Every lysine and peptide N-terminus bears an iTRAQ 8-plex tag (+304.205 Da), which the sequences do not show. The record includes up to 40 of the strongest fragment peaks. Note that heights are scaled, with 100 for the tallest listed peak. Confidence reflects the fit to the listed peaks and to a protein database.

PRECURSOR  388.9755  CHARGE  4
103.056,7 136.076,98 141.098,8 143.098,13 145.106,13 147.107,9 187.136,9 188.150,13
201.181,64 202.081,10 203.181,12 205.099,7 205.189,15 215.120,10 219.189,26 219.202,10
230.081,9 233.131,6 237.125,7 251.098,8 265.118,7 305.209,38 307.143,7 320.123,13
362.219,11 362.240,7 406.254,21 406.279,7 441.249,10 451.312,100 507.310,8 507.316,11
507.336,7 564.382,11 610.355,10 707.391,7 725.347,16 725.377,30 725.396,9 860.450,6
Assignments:
Imm-Y	136.076
FG internal	205.099
YT internal	265.118
intact tag	305.209
FGD internal	320.123
b1	406.254
y1	451.312
y2	564.382
b3	610.355
b4-18	707.391
b4	725.377
Sequence: TFGDYTIK
Est. probability: 99%
Error: -1.9 ppm | Matched intensity: 49% | Bond coverage: 5 of 7 | From protein: S-layer protein (TEU_07190, A0A097QUH3) | Order taken from the database: F2-G3, Y5-T6

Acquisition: This one is from Thermococcus eurythermalis. Sample details: strain: A501; material: cells; medium: Thermococcales rich medium; time: mid-exponential phase; mixed conditions: pH 4, pH 7 (control), pH 9; genome: CP008887-CP008888. Cleaved with trypsin. Tandem mass spectra were obtained on TripleTOF 5600.